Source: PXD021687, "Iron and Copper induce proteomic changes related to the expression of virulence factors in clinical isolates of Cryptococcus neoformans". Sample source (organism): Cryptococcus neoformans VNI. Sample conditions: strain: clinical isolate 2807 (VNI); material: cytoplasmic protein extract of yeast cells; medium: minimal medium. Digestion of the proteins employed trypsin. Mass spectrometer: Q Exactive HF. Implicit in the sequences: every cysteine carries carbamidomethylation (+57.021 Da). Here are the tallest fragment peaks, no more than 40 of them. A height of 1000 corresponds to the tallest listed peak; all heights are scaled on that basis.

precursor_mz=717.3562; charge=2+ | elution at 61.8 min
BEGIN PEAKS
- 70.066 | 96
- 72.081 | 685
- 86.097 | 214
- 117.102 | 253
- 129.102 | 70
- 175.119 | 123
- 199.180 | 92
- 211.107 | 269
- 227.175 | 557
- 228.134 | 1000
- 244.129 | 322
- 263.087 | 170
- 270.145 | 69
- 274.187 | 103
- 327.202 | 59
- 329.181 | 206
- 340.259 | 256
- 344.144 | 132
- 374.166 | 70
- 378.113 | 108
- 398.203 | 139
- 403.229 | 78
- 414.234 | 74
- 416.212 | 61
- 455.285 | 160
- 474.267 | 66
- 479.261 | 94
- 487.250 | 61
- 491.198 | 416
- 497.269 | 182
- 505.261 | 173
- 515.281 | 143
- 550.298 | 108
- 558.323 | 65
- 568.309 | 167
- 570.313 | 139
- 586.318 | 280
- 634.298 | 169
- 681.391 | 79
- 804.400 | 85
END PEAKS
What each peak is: {"175.119": "y1 +R", "274.187": "y2 +V", "403.229": "y3 +E", "474.267": "y4 +A", "634.298": "y5 +C", "804.400": "y7 +GL", "228.134": "b2 +VQ", "329.181": "b3 +T", "416.212": "b4 +S", "515.281": "b5 +V", "211.107": "b2-NH3", "398.203": "b4-H2O", "497.269": "b5-H2O", "72.081": "immonium V", "86.097": "immonium L/I"}
Proposed peptides:
1. VQTSVDGLCAEVR [99%]
Molecular formula: C58H100N18O22S | Calculated mass: 1432.6980 Da | Mass error: -0.1 ppm | Explained intensity: 46% | Backbone bonds with an ion: 10 of 12 | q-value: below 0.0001 | From protein: Acyl-coenzyme A oxidase (CNAG_07747, J9VTQ0) | Organism: Cryptococcus neoformans | Neutral mass: 1432.698 Da | Order not fixed by the main ion series: V1-Q2, G7-L8